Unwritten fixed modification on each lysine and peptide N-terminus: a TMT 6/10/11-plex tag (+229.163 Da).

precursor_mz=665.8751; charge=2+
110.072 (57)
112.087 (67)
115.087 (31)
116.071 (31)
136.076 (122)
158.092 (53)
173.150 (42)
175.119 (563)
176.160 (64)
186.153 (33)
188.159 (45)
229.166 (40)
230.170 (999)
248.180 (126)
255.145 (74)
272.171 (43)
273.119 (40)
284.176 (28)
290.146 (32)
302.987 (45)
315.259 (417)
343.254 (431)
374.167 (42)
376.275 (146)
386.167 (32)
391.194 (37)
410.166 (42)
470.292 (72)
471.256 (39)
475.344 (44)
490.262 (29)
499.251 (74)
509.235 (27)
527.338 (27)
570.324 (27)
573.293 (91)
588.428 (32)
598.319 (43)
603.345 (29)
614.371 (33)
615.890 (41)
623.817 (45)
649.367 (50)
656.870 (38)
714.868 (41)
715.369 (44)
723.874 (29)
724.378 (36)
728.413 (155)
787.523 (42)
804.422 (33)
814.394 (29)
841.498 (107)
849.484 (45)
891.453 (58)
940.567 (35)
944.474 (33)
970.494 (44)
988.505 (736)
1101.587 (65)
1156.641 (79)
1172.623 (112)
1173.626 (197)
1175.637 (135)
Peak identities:
175.119 y1 +R
290.146 y2 +D
391.194 y3 +T
490.262 y4 +V
603.345 y5 +L
804.422 y7 +SN
891.453 y8 +S
988.505 y9 +P
343.254 b1 +L
527.338 b3 +PS
614.371 b4 +S
728.413 b5 +N
841.498 b6 +L
940.567 b7 +V
1156.641 b9 +TD
158.092 y1-NH3
273.119 y2-NH3
374.167 y3-NH3
970.494 y9-H2O
315.259 a1
656.870 parent-H2O++
386.167 internal PSSN
499.251 internal PSSNL
598.319 internal PSSNLV
112.087 imm R-NH3
230.170 whole tag
Candidates:
#1 LPSSNLVTDR (prob. 0.99)
Modifications: only the fixed ones | Chemical formula: C54[13C]4H100N15[15N]O19 | Intensity explained: 65% | Bond coverage: 9 of 9 | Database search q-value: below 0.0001 | Protein match: Starch-binding domain-containing protein 1 (STBD1, A0A9L0RI06) | Protein's organism: Equus caballus | Measured neutral mass: 1329.736 Da | Residues whose order the peaks leave open: none

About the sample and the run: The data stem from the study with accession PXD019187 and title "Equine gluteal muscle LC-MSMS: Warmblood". In terms of species, the sample is from Equus caballus. Digestion: trypsin. Source instrument: Q Exactive HF.